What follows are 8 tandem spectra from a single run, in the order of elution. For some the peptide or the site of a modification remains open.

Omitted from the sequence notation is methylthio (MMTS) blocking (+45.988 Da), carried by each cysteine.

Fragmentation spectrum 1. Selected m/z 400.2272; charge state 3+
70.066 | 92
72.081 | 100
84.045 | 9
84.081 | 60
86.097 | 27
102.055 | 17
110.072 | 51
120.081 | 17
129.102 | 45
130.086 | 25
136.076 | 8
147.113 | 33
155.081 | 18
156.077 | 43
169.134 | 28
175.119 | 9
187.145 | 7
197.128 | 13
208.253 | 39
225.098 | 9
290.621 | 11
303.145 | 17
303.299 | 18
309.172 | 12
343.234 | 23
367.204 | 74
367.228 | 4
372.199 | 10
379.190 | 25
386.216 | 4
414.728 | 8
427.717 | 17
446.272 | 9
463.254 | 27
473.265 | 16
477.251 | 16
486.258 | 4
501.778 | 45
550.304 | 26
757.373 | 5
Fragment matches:
* 70.066 = immonium P
* 72.081 = immonium V
* 84.081 = immonium K-NH3
* 110.072 = immonium H
* 129.102 = y1-H2O+
* 130.086 = y1-NH3+
* 147.113 = y1+
* 155.081 = PG internal
* 169.134 = a2+
* 197.128 = b2+
* 343.234 = y3+
* 367.204 = y10+++
* 367.228 = y6++
* 473.265 = y8++
* 477.251 = b9++
* 501.778 = y9++
* 550.304 = y10++
Proposed peptide: VPGPDRPHPVK
Match probability: 0.98
Modified residues: none
Chemical formula: C54H87N17O14
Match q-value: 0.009

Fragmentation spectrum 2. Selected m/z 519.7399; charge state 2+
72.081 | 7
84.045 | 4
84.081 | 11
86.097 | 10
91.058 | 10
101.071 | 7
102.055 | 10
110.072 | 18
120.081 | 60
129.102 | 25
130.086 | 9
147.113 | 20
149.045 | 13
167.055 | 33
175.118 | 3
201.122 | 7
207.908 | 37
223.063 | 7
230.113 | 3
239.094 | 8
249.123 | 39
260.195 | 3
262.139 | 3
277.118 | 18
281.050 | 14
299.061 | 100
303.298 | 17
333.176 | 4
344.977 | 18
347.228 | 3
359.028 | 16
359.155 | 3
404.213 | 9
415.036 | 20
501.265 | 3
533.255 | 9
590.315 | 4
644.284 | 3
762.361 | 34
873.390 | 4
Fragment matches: none
Proposed peptide: not identified

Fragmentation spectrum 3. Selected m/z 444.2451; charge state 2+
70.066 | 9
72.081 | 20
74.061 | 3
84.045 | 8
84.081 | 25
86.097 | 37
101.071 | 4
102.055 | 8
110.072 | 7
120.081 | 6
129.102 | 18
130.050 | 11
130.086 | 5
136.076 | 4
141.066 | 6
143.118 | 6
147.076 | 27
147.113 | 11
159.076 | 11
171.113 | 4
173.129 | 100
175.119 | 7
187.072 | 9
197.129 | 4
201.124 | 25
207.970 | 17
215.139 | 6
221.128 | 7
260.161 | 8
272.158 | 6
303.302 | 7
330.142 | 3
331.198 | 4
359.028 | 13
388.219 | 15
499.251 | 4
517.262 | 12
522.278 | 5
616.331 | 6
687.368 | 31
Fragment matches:
* 70.066 = immonium P
* 72.081 = immonium V
* 74.061 = a1+
* 84.081 = immonium K-NH3
* 129.102 = y1-H2O+
* 130.086 = y1-NH3+
* 143.118 = VA-CO internal
* 147.113 = y1+
* 171.113 = VA internal
* 173.129 = a2+
* 201.124 = b2+
* 272.158 = b3+
* 331.198 = y3+
* 616.331 = y6+
* 687.368 = y7+
Proposed peptide: TVATSPSPK
Match probability: 0.55

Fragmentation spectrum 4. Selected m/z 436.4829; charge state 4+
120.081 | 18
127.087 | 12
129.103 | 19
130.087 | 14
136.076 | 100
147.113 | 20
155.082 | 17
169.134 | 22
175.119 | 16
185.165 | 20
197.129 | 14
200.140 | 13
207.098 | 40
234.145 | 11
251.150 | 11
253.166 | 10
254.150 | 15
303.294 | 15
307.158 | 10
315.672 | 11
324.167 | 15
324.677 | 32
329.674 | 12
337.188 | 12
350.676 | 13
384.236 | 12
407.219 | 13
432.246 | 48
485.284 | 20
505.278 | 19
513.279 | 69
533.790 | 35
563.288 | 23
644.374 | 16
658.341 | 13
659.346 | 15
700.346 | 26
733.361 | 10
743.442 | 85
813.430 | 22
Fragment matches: none
Proposed peptide: no confident match

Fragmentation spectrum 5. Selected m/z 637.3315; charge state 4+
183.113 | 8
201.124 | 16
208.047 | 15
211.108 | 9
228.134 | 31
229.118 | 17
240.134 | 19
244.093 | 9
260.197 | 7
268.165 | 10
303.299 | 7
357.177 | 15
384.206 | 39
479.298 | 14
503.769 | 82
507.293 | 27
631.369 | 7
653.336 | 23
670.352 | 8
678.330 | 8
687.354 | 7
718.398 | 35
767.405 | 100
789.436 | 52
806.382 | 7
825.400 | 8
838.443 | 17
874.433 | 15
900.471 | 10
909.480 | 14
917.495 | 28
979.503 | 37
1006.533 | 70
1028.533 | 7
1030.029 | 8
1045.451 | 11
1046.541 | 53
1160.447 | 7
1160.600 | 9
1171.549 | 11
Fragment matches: none
Proposed peptide: unassigned
Some peaks fit a peptide that may have been co-isolated: GPLPAAPPTAPER, 2+, precursor 637.35. Ions: b3+ 268.165, b6+ 507.293, y6+ 670.352, y7+ 767.405, y8+ 838.443, y9+ 909.480, y10+ 1006.533

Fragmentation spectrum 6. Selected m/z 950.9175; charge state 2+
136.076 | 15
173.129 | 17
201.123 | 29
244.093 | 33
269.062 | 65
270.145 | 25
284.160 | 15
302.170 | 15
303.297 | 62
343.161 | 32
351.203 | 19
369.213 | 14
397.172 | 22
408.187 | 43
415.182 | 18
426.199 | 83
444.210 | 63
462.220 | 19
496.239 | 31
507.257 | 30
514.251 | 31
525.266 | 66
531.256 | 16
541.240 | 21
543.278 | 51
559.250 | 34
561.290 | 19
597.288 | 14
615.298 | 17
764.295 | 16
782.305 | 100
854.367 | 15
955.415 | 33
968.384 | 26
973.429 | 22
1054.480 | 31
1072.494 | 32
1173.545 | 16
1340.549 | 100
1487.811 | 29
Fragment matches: none
Proposed peptide: not identified

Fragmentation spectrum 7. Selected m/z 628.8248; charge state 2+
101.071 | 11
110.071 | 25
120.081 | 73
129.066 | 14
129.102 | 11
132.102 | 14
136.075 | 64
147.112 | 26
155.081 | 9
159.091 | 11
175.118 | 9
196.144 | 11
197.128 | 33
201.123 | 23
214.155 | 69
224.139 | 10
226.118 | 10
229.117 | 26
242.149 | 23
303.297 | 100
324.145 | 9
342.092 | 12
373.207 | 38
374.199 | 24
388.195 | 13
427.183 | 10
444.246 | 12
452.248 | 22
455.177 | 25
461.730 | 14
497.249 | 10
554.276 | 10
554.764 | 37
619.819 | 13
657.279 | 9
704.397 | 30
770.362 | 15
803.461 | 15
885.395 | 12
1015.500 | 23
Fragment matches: none
Proposed peptide: not identified

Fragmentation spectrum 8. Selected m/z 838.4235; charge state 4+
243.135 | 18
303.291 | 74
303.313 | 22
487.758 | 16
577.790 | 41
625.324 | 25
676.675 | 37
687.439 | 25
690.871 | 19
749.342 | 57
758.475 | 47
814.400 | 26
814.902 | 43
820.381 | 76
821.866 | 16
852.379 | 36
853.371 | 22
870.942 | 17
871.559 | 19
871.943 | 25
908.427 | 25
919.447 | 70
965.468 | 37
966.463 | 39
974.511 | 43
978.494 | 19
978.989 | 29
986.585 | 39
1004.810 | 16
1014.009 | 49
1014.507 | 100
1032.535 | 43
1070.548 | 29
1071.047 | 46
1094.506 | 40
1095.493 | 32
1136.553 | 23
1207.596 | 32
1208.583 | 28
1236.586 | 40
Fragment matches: none
Proposed peptide: unidentified

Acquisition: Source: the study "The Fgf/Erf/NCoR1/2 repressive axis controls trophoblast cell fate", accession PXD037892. Source species: Mus musculus. Recorded for this sample: strain: TSGFP trophoblast stem cell line; material: trophoblast stem cells; genotype: Tbl1x-3xFlag overexpression; treatment: PD0325901; dose: 3 µM; extract: anti-FLAG co-immunoprecipitation of nuclear extract, on-bead digest; method: Q Exactive HF. Proteolytic enzyme: trypsin. Ion dissociation was performed by HCD.